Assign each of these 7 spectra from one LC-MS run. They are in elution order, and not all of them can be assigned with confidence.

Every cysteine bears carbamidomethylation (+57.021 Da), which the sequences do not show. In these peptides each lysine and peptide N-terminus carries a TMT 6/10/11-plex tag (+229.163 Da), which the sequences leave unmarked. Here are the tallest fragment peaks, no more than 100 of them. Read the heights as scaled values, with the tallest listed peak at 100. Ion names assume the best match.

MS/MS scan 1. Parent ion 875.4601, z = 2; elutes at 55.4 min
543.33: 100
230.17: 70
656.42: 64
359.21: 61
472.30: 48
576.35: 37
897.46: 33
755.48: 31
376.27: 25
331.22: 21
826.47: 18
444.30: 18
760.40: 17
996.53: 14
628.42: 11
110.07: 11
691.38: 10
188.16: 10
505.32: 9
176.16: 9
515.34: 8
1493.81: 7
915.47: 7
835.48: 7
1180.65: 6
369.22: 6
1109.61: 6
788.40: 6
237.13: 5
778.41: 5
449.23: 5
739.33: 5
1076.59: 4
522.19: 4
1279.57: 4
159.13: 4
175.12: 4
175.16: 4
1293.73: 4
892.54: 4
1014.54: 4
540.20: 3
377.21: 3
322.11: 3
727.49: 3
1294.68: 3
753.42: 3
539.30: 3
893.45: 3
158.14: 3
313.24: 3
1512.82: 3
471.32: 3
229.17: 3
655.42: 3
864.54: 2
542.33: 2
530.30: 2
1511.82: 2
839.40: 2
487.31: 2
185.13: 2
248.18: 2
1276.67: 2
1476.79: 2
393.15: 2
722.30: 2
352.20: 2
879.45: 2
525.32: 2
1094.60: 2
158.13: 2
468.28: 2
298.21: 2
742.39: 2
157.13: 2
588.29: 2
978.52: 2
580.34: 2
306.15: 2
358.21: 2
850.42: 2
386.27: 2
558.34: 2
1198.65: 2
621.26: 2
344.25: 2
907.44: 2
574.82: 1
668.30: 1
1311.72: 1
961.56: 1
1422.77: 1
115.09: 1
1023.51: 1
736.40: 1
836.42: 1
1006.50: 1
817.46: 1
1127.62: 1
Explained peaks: {"y1": 376.27, "y2": 505.32, "y3": 576.35, "y4": 691.38, "b1": 359.21, "b2": 472.30, "b3": 543.33, "b4": 656.42, "b5": 755.48, "b6": 892.54, "y2-H2O": 487.31, "y3-H2O": 558.34, "y5-H3PO4": 760.40, "y6-H3PO4": 897.46, "y6-H3PO4^2": 449.23, "y7-H3PO4": 996.53, "y8-H3PO4": 1109.61, "y9-H3PO4": 1180.65, "y10-H3PO4": 1293.73, "b3-H2O": 525.32, "b7-H3PO4": 961.56, "b8-H3PO4": 1076.59, "b10-H3PO4": 1276.67, "a1": 331.22, "a2": 444.30, "a3": 515.34, "a4": 628.42, "a5": 727.49, "a6": 864.54, "precursor-H3PO4^2": 826.47, "internal-IA-CO": 157.13, "internal-IA": 185.13, "internal-VH": 237.13, "internal-IAI": 298.21, "immonium H": 110.07, "whole tag": 230.17}
Suggested sequence: EIAIVHS[+79.9663]DAEK [very high]

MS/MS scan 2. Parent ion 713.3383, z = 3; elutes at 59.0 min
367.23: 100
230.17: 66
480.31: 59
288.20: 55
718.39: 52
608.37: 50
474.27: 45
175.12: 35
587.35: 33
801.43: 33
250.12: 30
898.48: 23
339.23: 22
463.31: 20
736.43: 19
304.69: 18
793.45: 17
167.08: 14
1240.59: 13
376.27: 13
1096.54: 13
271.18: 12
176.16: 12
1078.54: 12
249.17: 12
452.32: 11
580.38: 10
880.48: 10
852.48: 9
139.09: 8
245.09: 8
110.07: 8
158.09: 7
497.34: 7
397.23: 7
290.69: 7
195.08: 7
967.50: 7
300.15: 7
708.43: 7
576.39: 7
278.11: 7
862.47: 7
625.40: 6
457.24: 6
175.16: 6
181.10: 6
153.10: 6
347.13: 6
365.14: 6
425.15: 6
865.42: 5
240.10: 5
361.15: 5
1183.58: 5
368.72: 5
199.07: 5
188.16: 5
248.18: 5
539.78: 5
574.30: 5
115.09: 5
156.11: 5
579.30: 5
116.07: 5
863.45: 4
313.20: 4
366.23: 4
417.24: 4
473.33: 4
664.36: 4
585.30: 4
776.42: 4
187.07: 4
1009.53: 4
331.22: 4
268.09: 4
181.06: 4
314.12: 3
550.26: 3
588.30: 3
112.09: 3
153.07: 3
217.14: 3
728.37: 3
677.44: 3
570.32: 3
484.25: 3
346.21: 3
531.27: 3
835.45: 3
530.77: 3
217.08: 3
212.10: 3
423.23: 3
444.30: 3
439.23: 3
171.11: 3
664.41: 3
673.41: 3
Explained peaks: {"y1": 175.12, "y2": 288.20, "y3": 417.24, "y4": 474.27, "y5": 587.35, "y6": 718.39, "y7": 865.42, "b1": 367.23, "b2": 480.31, "b3": 608.37, "b3^2": 304.69, "b4": 736.43, "b4^2": 368.72, "b5": 793.45, "b5^2": 397.23, "b6": 880.48, "b7": 1009.53, "y1-NH3": 158.09, "y2-NH3": 271.18, "y4-NH3": 457.24, "y5-NH3": 570.32, "y7-CH4SO": 801.43, "y8-CH4SO": 898.48, "b5-NH3": 776.42, "b6-H2O": 862.47, "b6-NH3": 863.45, "b8-H3PO4": 1078.54, "b8-H3PO4^2": 539.78, "b9-H3PO4^2": 588.30, "a1": 339.23, "a2": 452.32, "a3": 580.38, "a4": 708.43, "a6": 852.48, "internal-IG": 171.11, "internal-GE": 187.07, "internal-SE-H2O": 199.07, "internal-SE": 217.08, "internal-PM[+15.9949]": 245.09, "internal-IGE": 300.15, "immonium H": 110.07, "immonium R-NH3": 112.09, "whole tag": 230.17}
Suggested sequence: HLQQGSES[+79.9663]PM[+15.9949]MIGELR [very high]

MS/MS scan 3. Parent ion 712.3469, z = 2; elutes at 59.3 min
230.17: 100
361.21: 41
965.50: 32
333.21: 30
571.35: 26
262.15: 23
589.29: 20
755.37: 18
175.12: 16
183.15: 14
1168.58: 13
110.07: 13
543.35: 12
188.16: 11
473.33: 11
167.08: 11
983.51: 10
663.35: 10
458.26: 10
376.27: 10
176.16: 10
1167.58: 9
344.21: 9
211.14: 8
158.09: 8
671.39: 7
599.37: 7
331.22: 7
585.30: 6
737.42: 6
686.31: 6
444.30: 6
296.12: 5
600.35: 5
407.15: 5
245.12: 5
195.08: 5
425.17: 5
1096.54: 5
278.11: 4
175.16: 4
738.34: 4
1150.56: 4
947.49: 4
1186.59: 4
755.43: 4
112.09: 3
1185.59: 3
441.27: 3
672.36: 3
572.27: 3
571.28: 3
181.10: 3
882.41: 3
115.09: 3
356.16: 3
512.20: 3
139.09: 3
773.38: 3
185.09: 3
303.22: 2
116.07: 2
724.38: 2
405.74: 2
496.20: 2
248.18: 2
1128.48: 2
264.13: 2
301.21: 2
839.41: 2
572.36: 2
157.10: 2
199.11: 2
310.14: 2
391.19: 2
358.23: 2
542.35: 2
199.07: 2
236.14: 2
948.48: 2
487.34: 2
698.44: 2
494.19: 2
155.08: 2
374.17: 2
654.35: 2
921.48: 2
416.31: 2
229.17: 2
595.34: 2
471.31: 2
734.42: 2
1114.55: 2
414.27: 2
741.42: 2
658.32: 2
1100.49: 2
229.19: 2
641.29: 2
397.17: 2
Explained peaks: {"y1": 175.12, "y2": 262.15, "y3": 391.19, "y5": 589.29, "b1": 361.21, "b2": 458.26, "b3": 571.35, "y1-NH3": 158.09, "y2-NH3": 245.12, "y3-NH3": 374.17, "y5-H2O": 571.28, "y5-NH3": 572.27, "y6-H3PO4": 658.32, "y7-H3PO4": 755.37, "y9-H3PO4": 965.50, "b5-H3PO4": 737.42, "a1": 333.21, "a3": 543.35, "precursor-H3PO4^2": 663.35, "immonium R-NH3": 112.09, "whole tag": 230.17}
Suggested sequence: MPLPS[+79.9663]PTESR [very high]

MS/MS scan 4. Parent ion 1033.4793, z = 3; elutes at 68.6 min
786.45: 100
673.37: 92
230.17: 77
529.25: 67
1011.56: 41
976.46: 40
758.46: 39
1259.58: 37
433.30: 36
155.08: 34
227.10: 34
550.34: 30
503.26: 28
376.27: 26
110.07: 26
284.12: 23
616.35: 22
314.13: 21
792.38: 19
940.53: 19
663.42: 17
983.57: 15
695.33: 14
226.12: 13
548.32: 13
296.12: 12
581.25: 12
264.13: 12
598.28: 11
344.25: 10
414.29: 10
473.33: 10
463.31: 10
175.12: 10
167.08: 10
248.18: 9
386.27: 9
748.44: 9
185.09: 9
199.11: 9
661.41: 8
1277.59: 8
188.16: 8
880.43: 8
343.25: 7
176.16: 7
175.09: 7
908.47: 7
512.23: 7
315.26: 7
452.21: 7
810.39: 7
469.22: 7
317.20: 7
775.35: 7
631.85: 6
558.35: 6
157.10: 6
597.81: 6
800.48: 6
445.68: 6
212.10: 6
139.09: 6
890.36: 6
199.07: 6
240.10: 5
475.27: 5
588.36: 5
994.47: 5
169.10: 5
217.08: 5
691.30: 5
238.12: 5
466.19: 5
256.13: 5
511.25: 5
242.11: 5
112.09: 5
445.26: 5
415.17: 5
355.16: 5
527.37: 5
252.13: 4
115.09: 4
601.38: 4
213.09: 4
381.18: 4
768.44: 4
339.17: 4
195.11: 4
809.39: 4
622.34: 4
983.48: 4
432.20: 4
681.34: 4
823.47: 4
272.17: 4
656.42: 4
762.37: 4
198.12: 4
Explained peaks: {"y1": 175.12, "y3": 432.20, "y4": 529.25, "y7": 890.36, "y7^2": 445.68, "b1": 317.20, "b3": 503.26, "b4": 616.35, "b5": 673.37, "b6": 786.45, "b8": 940.53, "b9": 1011.56, "y3-NH3": 415.17, "y4-H2O": 511.25, "y4-NH3": 512.23, "y5-H3PO4": 598.28, "y6-H3PO4": 695.33, "y7-H3PO4": 792.38, "y9-H3PO4": 976.46, "y12-H3PO4": 1259.58, "b6-H2O": 768.44, "a3": 475.27, "a4": 588.36, "a6": 758.46, "a9": 983.57, "internal-PGA": 226.12, "internal-SAP-H2O": 238.12, "internal-SAP": 256.13, "internal-PGE": 284.12, "internal-PES-H2O": 296.12, "internal-PES": 314.13, "internal-GAPE": 355.16, "internal-PGEP": 381.18, "internal-PGAPE": 452.21, "immonium R-NH3": 112.09, "whole tag": 230.17}
Suggested sequence: SGELGLPGAPESSTASAPGEPSPPS[+79.9663]PPCR [very high]

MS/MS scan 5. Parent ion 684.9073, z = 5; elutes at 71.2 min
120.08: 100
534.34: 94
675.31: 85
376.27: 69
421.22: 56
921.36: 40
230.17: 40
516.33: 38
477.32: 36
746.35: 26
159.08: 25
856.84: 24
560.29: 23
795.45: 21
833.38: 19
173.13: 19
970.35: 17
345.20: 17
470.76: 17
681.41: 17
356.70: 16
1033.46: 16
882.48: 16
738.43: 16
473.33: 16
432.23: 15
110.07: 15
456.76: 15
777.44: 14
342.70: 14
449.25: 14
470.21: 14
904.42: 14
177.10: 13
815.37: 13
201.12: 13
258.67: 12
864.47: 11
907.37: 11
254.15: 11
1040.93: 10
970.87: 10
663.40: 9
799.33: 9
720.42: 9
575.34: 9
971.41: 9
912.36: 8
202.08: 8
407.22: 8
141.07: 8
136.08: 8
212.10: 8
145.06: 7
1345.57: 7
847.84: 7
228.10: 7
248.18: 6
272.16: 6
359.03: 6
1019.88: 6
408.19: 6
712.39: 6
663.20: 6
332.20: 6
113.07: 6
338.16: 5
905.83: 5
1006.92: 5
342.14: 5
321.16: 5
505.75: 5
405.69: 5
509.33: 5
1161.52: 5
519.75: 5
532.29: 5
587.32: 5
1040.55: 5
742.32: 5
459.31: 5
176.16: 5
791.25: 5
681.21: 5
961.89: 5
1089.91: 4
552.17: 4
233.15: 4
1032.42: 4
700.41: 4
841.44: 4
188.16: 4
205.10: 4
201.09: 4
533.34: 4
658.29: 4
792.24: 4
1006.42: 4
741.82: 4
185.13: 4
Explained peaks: {"y1": 376.27, "y2": 477.32, "y3": 534.34, "y4": 681.41, "y5": 738.43, "y6": 795.45, "y7": 882.48, "y9": 1040.55, "b1": 345.20, "b2": 432.23, "b3": 560.29, "b4": 675.31, "b5": 746.35, "b6": 833.38, "b7": 904.42, "b8": 1033.46, "b9": 1161.52, "b14^2": 905.83, "b15^2": 970.35, "b16^2": 1019.88, "y2-H2O": 459.31, "y3-H2O": 516.33, "y3-H2O^2": 258.67, "y4-H2O": 663.40, "y4-H2O^2": 332.20, "y5-H2O": 720.42, "y6-H2O": 777.44, "y7-H2O": 864.47, "b4-NH3": 658.29, "b6-H2O": 815.37, "b11-H3PO4": 1345.57, "b12-H3PO4^2": 741.82, "b13-H3PO4^2": 799.33, "b14-H3PO4^2": 856.84, "b15-H3PO4^2": 921.36, "b17-H3PO4^2": 1006.42, "b18-H2O^2": 1089.91, "a3": 532.29, "internal-AS-H2O": 141.07, "internal-SG": 145.06, "internal-AS": 159.08, "internal-SL-CO": 173.13, "internal-GF-CO": 177.10, "internal-LA": 185.13, "internal-AE": 201.09, "internal-SL": 201.12, "internal-SGG": 202.08, "internal-GF": 205.10, "internal-ASL-H2O": 254.15, "internal-ASL": 272.16, "immonium H": 110.07, "immonium F": 120.08, "whole tag": 230.17, "b12-H3PO4^2 iso1": 742.32, "b17-H3PO4^2 iso1": 1006.92}
Suggested sequence: DSQDASAEQS[+79.9663]DHDDEVASLASASGGFGTK [very high]

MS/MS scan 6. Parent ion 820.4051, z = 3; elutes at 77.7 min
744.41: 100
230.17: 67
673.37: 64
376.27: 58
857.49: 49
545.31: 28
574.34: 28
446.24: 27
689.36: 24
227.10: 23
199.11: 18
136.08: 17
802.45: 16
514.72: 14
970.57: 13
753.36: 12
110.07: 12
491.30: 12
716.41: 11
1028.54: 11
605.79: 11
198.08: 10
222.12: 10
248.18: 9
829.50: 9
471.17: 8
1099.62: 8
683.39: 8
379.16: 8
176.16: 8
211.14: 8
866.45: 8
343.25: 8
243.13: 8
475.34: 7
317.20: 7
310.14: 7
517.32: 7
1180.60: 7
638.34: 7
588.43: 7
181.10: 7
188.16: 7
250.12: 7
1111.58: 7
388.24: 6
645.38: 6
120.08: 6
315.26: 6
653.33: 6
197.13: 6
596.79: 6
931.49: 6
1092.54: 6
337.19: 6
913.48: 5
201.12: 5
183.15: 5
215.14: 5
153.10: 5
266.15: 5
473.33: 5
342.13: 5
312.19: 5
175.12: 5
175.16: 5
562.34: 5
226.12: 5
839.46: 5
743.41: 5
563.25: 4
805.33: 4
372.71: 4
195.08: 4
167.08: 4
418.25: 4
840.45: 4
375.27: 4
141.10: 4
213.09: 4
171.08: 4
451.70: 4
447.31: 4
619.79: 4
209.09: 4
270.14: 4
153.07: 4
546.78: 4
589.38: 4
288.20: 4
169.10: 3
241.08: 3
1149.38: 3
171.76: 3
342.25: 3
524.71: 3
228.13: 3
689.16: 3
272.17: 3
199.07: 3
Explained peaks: {"y1": 376.27, "y2": 491.30, "y3": 638.34, "y4": 753.36, "y5": 866.45, "y7": 1092.54, "y7^2": 546.78, "b1": 317.20, "b2": 446.24, "b3": 545.31, "b4": 673.37, "b5": 744.41, "b6": 857.49, "b7": 970.57, "b8": 1099.62, "y3-CH4SO": 574.34, "y4-CH4SO": 689.36, "y5-CH4SO": 802.45, "y6-CH4SO": 931.49, "y7-CH4SO": 1028.54, "a2": 418.25, "a3": 517.32, "a4": 645.38, "a5": 716.41, "a6": 829.50, "whole tag": 230.17}
Suggested sequence: SEVQAIIEST[+79.9663]PELDM[+15.9949]DK [moderate]; alternatively SEVQAIIES[+79.9663]TPELDM[+15.9949]DK [very low]
The site of the modification is ambiguous.

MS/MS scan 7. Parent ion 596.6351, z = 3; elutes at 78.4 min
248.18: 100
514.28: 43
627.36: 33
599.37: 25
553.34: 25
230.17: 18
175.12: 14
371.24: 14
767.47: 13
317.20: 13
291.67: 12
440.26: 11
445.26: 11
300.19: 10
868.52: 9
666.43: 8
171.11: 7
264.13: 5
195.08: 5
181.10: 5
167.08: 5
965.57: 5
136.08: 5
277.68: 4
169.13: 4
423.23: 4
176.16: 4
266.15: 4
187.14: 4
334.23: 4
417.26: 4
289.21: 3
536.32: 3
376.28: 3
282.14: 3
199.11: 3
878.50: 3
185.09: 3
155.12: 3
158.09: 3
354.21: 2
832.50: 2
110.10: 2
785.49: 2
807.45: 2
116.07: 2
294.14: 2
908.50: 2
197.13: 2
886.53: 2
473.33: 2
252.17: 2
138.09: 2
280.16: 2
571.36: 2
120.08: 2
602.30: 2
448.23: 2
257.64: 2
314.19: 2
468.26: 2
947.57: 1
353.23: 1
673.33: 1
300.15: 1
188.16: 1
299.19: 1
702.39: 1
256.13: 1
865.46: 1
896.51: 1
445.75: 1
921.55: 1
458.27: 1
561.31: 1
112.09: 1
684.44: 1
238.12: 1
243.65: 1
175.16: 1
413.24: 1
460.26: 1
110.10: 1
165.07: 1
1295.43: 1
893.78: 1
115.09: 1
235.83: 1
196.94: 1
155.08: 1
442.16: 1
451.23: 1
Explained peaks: {"y1": 175.12, "y3": 371.24, "b1": 317.20, "b2": 445.26, "y1-NH3": 158.09, "y3-H2O": 353.23, "y3-NH3": 354.21, "y4-H3PO4": 440.26, "y5-H3PO4": 553.34, "y6-H3PO4": 666.43, "y7-H3PO4": 767.47, "y8-H3PO4": 868.52, "y9-H3PO4": 965.57, "b3-H3PO4": 514.28, "b4-H3PO4": 627.36, "a1": 289.21, "a2": 417.26, "internal-PTT-H2O": 282.14, "internal-PTT": 300.15, "internal-LPTT": 413.24, "immonium R-NH3": 112.09, "whole tag": 230.17}
Suggested sequence: SQS[+79.9663]LPTTLLS[+79.9663]PVR [high]; alternatively SQS[+79.9663]LPTT[+79.9663]LLSPVR [very low]
The site of the modification is ambiguous.

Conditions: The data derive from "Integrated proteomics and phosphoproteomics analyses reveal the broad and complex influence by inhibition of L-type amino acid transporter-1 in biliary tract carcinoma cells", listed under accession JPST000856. The sample under study is from Homo sapiens. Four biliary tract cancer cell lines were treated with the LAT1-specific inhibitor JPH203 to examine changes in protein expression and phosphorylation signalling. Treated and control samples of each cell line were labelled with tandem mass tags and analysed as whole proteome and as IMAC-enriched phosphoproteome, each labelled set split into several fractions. Conditions of this sample: strain: KKU-100; material: biliary tract cancer cells; extract: IMAC phosphopeptide enrichment. Protein digestion was performed with trypsin. Which instrument? Q Exactive.